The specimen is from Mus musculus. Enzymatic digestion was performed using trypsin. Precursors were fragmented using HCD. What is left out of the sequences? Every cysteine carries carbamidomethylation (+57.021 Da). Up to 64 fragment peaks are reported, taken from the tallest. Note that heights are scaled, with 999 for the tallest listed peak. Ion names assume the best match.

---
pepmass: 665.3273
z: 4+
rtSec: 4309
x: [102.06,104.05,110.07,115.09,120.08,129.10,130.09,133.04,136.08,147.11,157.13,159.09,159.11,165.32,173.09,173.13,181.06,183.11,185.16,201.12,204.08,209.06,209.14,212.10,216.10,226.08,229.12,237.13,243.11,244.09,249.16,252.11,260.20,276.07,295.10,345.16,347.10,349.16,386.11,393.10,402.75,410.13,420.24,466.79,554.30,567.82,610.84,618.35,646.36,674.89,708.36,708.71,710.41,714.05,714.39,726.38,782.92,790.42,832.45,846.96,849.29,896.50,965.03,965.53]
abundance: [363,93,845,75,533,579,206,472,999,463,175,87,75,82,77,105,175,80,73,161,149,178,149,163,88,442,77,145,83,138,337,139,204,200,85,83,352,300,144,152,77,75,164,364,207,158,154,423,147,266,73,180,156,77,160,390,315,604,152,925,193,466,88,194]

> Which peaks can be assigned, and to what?
147.11: y1 +K
466.79: y7^2
567.82: y9^2 +SD
618.35: y10^2 +T
674.89: y11^2 +L
710.41: y12^2 +A
790.42: y13^2 +C
846.96: y14^2 +I
896.50: y15^2 +V
965.03: y16^2 +H
714.05: y18^3 +PN
244.09: b2 +EN
129.10: y1-H2O
130.09: y1-NH3
226.08: b2-H2O
386.11: b3-H2O
849.29: b7-H2O
102.06: a1
216.10: a2
209.14: internal HV-CO
212.10: internal PN
237.13: internal HV
252.11: internal NH
276.07: internal CD
345.16: internal ICA
349.16: internal PNH
110.07: Imm-H
120.08: Imm-F
133.04: Imm-C(cam)
714.39: y18^3+i

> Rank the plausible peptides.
{"ENCDPNHVICALTSDRNLVFRK": "firm"}

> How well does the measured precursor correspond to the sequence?
The theoretical value, m/z 665.3273, yields a relative error of -0.1 ppm.

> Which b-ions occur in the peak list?
b2.

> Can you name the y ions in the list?
y1, y7, y9, y10, y11, y12, y13, y14, y15, y16 and y18.